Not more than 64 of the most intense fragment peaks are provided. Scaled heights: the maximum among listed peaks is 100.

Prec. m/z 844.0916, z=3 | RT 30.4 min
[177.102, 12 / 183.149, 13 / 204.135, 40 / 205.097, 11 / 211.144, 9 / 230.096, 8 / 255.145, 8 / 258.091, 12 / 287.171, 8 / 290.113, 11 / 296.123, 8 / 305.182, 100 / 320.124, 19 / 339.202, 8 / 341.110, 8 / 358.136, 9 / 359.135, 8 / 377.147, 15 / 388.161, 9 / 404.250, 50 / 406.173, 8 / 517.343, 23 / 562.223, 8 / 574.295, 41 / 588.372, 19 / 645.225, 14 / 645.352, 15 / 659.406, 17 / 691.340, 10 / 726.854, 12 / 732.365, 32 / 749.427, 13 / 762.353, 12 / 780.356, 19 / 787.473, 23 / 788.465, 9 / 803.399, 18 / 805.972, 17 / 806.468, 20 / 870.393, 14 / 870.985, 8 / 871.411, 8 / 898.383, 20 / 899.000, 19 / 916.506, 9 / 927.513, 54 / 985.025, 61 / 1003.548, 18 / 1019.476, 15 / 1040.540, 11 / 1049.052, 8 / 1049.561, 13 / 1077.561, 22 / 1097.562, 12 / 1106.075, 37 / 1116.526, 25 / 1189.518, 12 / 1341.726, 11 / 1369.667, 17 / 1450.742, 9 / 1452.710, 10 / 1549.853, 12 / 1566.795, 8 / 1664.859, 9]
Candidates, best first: no confident match
Observed mass: 2529.253 Da

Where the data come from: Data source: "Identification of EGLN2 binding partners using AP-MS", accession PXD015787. The sample was taken from Homo sapiens. GST pull-down from cell lysates; proteins reduced, alkylated and trypsin-digested overnight; peptides desalted and analysed by nanoLC-MS/MS on Easy nLC 1000 coupled to Q Exactive HF. Recorded for this sample: material: cell lysate GST pull-down; extract: GST affinity purification, tryptic peptides. Proteolysis was carried out with trypsin. Peptide fragmentation: HCD.